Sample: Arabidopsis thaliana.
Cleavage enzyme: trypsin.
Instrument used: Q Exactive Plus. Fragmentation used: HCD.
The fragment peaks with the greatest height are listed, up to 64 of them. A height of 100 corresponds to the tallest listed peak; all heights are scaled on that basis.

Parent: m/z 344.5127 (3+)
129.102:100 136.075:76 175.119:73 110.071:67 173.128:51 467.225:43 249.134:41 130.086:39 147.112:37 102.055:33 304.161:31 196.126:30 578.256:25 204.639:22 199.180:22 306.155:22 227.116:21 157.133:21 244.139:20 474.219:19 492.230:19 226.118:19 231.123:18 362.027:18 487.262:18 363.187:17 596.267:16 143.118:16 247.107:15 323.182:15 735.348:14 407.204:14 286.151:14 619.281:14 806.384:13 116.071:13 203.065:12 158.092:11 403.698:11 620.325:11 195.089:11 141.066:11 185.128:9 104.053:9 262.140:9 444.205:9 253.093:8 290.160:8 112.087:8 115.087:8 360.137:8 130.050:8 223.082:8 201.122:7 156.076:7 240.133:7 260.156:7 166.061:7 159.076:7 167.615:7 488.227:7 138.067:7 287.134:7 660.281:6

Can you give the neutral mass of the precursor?
1030.516 Da [(m/z − 1.00728) × 3].

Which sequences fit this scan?
#1 KHGIEYER	99%

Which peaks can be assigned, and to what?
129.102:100[?] 136.075:76[imm Y] 175.119:73[y1+] 110.071:67[imm H] 173.128:51[?] 467.225:43[y3+] 249.134:41[b2-NH3+] 130.086:39[?] 147.112:37[?] 102.055:33[imm E] 304.161:31[y2+] 196.126:30[?] 578.256:25[y4-H2O+] 204.639:22[?] 199.180:22[?] 306.155:22[b3-NH3+] 227.116:21[?] 157.133:21[?] 244.139:20[?] 474.219:19[?] 492.230:19[?] 226.118:19[?] 231.123:18[?] 362.027:18[?] 487.262:18[?] 363.187:17[?] 596.267:16[y4+] 143.118:16[?] 247.107:15[?] 323.182:15[b3+] 735.348:14[?] 407.204:14[?] 286.151:14[y2-H2O+] 619.281:14[?] 806.384:13[?] 116.071:13[?] 203.065:12[?] 158.092:11[y1-NH3+] 403.698:11[?] 620.325:11[?] 195.089:11[?] 141.066:11[?] 185.128:9[?] 104.053:9[?] 262.140:9[?] 444.205:9[?] 253.093:8[?] 290.160:8[?] 112.087:8[imm R-NH3] 115.087:8[?] 360.137:8[?] 130.050:8[?] 223.082:8[?] 201.122:7[?] 156.076:7[?] 240.133:7[?] 260.156:7[?] 166.061:7[?] 159.076:7[?] 167.615:7[?] 488.227:7[?] 138.067:7[?] 287.134:7[y2-NH3+] 660.281:6[?]
Likely also present: ILADKETDK [z=3] - 147.112 y1+, 262.140 y2+, 363.187 y3+, 492.230 y4+, 620.325 y5+, 735.348 y6+, 806.384 y7+